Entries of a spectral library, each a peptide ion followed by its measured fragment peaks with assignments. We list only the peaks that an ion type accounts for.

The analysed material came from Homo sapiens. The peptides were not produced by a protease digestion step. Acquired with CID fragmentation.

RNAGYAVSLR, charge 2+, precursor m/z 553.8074
175.119 44 y1
288.203 11 y2
474.303 10 y4
633.311 31 b6
704.382 29 a7
715.352 14 b7-NH3
732.381 54 b7
765.420 15 y7
801.395 11 b8-H2O
819.415 33 b8
836.456 60 y8
904.501 33 a9
915.466 16 b9-NH3
932.491 70 b9
950.502 100 y9
Match confidence: very high, 99%

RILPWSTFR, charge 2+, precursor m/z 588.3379
175.118 21 y1
253.165 16 b2-NH3
270.191 6 b2
284.138 5 internal PW
305.159 13 y2-NH3
322.186 7 y2
355.279 13 a3
365.266 5 b3-H2O
366.249 6 b3-NH3
383.276 42 b3
397.199 10 y6^2
406.207 5 y3-NH3
493.239 6 y4-NH3
510.266 6 y4
638.412 8 a5
666.405 33 b5
696.342 7 y5
753.433 25 b6
776.371 18 y6-NH3
793.396 100 y6
826.493 7 a7
836.473 14 b7-H2O
837.464 15 b7-NH3
854.487 40 b7
906.481 85 y7
973.558 25 a8
1001.555 43 b8
1019.564 97 y8
Match confidence: very high, 99%